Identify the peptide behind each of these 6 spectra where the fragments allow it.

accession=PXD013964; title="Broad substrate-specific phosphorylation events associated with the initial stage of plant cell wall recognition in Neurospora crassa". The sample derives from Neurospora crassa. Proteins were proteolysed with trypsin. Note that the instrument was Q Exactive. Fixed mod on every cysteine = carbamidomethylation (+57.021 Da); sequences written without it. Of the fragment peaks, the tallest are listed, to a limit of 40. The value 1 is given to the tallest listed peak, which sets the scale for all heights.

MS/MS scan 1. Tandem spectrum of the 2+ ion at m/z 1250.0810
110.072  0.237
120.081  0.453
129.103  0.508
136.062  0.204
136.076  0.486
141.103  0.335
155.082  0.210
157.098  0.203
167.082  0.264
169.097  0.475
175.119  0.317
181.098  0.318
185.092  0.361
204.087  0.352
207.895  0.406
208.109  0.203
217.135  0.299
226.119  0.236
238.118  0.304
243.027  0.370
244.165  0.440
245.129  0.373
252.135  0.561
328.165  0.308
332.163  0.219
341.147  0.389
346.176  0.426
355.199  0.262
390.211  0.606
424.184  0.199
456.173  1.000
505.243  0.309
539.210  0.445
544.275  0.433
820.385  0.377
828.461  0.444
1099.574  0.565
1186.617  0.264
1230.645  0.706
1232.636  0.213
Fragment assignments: 120.081 imm. F, 129.103 y1-H2O+, 136.076 imm. Y, 226.119 internal-PAG, 244.165 y2+, 245.129 b2-H2O+, 341.147 internal-DQP, 346.176 b3-H3PO4+, 355.199 y3-NH3+, 456.173 internal-PAGDD, 544.275 y5+, 820.385 y7+, 1230.645 y11+
Best hit: VYT(ph)PAGDDPASIPITVFEGDQPK isolated at M+2
Match confidence: tentative, 50%
Lower-ranked matches: VYTPAGDDPAS(ph)IPITVFEGDQPK isolated at M+2, doubtful, 10%

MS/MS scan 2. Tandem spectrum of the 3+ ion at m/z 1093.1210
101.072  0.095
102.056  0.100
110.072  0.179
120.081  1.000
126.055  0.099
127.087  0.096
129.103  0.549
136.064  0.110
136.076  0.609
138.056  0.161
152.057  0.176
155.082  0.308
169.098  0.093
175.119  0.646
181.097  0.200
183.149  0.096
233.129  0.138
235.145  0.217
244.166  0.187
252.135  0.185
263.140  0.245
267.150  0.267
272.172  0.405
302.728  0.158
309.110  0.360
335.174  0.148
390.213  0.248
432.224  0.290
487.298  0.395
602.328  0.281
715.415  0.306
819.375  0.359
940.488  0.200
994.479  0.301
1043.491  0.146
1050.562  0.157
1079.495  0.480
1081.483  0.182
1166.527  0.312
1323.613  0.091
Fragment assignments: 101.072 imm. Q, 120.081 imm. F, 129.103 a2+, 136.076 imm. Y, 175.119 y1+, 390.213 y3+, 432.224 b4+, 819.375 y7+, 1079.495 y9+, 1166.527 y10+
Best hit: VGFQKS(ph)PNAM(ox)DMDDGTYGVSPYSNNNNTR isolated at M+2
Match confidence: tentative, 40%
Lower-ranked matches: VGFQKSPNAM(ox)DMDDGT(ph)YGVSPYSNNNNTR isolated at M+2, doubtful, 5%; VGFQKSPNAM(ox)DMDDGTY(ph)GVSPYSNNNNTR isolated at M+2, doubtful, 5%; VGFQKSPNAMDM(ox)DDGT(ph)YGVSPYSNNNNTR isolated at M+2, doubtful, 5%

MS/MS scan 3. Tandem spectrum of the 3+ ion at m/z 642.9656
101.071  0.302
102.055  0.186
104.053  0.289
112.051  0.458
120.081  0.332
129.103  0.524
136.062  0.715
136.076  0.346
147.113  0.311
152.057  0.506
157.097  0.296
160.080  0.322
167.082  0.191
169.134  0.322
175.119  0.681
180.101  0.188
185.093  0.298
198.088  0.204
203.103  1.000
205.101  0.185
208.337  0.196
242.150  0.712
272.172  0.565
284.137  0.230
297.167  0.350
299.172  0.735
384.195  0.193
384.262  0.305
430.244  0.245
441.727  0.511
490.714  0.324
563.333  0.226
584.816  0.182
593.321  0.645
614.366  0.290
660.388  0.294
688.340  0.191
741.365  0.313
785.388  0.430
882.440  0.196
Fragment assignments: no assignments
Best hit: unidentified

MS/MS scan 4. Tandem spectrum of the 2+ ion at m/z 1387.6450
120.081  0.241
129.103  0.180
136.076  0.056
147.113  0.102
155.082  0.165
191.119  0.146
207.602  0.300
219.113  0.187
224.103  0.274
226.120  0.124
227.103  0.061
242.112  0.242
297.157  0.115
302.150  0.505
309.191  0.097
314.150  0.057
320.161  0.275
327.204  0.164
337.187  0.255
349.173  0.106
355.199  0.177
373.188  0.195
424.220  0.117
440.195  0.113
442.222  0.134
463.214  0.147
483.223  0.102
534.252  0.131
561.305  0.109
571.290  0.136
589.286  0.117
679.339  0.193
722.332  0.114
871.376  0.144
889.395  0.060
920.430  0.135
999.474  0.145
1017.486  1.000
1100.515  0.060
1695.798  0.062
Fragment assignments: 120.081 imm. F, 129.103 y1-H2O+, 147.113 y1+, 155.082 internal-PG, 191.119 a2+, 219.113 b2+, 224.103 internal-PGS-H2O, 226.120 internal-APG, 242.112 internal-PGS, 297.157 internal-PGAA, 302.150 b3-H2O+, 320.161 b3+, 349.173 y3+, 355.199 internal-PGSL, 373.188 b4-H2O+, 463.214 y4+, 483.223 internal-PGAAGE, 534.252 y5+, 722.332 y7+, 920.430 y9+, 999.474 y10-H2O+, 1017.486 y10+, 1100.515 y11-H3PO4+
Best hit: AFTAPGSLSFPGAAGELT(ph)PPTSTANSDK isolated at M+2
Match confidence: fairly confident, 85%
Intensity explained: 69%

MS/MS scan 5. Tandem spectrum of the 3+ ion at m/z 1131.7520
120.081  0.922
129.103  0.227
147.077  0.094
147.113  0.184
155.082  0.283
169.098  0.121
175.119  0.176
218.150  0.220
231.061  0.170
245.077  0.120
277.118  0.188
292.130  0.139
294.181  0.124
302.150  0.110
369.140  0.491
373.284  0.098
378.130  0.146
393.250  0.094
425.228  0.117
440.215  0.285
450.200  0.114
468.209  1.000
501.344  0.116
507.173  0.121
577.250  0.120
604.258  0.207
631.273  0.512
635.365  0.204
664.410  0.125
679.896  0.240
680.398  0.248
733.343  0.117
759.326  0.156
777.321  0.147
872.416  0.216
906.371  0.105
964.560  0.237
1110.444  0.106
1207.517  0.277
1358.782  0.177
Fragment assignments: 120.081 imm. F, 129.103 y1-H2O+, 147.113 y1+, 218.150 y2+, 231.061 b2+, 302.150 internal-PGF, 378.130 b3+, 507.173 b4+, 577.250 y5+, 604.258 y11++, 631.273 internal-PGFEAE, 759.326 y7-H2O+, 777.321 y7+, 906.371 y8+, 1207.517 y11+
Best hit: DDFELDMSGDEFQDDDET(ph)PGFEAEDEDAK isolated at M+2
Match confidence: tentative, 50%
Lower-ranked matches: DDFELDMS(ph)GDEFQDDDETPGFEAEDEDAK isolated at M+2, tentative, 40%

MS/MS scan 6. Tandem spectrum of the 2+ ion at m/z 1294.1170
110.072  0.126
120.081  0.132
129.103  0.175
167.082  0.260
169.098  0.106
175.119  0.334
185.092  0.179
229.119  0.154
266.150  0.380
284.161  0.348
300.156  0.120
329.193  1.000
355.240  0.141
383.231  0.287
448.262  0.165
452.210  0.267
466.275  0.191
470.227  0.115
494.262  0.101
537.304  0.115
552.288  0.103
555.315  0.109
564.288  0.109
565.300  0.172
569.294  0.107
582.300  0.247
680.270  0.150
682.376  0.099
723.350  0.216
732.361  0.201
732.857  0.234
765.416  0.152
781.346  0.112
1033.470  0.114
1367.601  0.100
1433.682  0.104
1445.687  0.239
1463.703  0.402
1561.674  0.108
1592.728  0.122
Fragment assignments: 110.072 imm. H, 167.082 internal-PS-H2O, 169.098 internal-AP, 175.119 y1+, 185.092 internal-PS, 229.119 b2+, 266.150 internal-PSV-H2O, 284.161 internal-PSV, 300.156 b3+, 329.193 y3+, 383.231 internal-PSVV, 565.300 b6-H2O+, 582.300 y6-H3PO4+, 680.270 y6+, 682.376 b7+, 732.361 y15-H3PO4++, 732.857 y15-H3PO4++ iso1, 765.416 b8-H2O+, 781.346 y15++, 1033.470 y11-H3PO4+, 1463.703 y15-H3PO4+, 1561.674 y15+, 1592.728 y16-H3PO4+
Best hit: IDAPSVVTIEPPHVSGSGYPSS(ph)PGR isolated at M+1
Match confidence: fairly confident, 85%
Intensity explained: 68%